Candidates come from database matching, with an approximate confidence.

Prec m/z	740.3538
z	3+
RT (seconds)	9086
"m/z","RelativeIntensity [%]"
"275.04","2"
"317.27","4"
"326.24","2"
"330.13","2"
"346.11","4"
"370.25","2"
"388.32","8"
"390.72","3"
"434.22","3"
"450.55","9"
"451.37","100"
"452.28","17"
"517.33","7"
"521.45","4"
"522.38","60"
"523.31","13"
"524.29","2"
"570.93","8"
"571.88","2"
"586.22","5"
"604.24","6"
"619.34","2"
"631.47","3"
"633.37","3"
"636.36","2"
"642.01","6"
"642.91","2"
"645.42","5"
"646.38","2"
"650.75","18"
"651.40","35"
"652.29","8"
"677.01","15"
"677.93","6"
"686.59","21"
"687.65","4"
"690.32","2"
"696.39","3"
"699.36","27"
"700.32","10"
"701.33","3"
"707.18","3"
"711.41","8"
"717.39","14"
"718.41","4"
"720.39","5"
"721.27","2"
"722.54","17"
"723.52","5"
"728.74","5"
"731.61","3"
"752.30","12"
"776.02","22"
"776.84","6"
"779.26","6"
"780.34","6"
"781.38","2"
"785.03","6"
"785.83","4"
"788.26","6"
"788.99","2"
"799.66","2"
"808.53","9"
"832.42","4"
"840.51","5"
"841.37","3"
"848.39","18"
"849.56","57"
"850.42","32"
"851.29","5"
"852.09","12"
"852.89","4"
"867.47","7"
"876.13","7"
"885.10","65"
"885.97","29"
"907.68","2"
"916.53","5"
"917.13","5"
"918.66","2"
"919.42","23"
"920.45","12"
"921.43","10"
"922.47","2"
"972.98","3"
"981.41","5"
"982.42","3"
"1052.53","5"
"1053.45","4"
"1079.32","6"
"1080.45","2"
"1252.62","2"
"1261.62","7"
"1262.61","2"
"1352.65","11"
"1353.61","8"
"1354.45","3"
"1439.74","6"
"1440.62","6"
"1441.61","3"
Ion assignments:
mz,ion
451.37,y1 +K[TMTpro]
522.38,y2 +A
651.40,y3 +E
867.47,y5 +SE
650.75,y8++ +C[Carbamidomethyl]C[Carbamidomethyl]L
686.59,y9++ +A
752.30,y10++ +M
808.53,y11++ +I
852.09,y12++ +S
916.53,y13++ +E
972.98,y14++ +L
275.04,b2 +[Acetyl]-MT
388.32,b3 +L
517.33,b4 +E
604.24,b5 +S
717.39,b6 +I
848.39,b7 +M
919.42,b8 +A
1352.65,b11 +C[Carbamidomethyl]C[Carbamidomethyl]L
677.01,b11++
1439.74,b12 +S
720.39,b12++
849.56,b14++ +EE
885.10,b15++ +A
633.37,y3-H2O
699.36,b6-H2O
776.02,b13-H2O++
452.28,y1 isotope
523.31,y2 isotope
652.29,y3 isotope
700.32,b6-H2O isotope
718.41,b6 isotope
920.45,b8 isotope
1353.61,b11 isotope
1440.62,b12 isotope
Interpretation: [Acetyl]-MTLESIMAC[Carbamidomethyl]C[Carbamidomethyl]LSEEAK[TMTpro]
Reliability: 0.99
Calculated monoisotopic mass: 2218.0314 Da | Precursor error: +3.7 ppm | Bonds covered: 12 of 15 | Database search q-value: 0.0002 | Protein match: Guanine nucleotide-binding protein G(q) subunit alpha (GNAQ, P50148) | Residues the ladder does not order: M1-T2, C9-L11

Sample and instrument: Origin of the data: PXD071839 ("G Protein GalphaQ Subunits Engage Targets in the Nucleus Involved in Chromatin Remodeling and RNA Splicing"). The sample is from Homo sapiens. Conditions of this sample: strain: HEK293A; material: cells; extract: streptavidin pulldown of biotinylated proteins; multiplexed conditions: Galphaq(Q209L)-TurboID, Galphaq(wild type)-TurboID, TurboID-CaaX control. Protease: trypsin. The instrument was Orbitrap Fusion, and the fragmentation method was CID. Fragment tolerance: 0.5 m/z.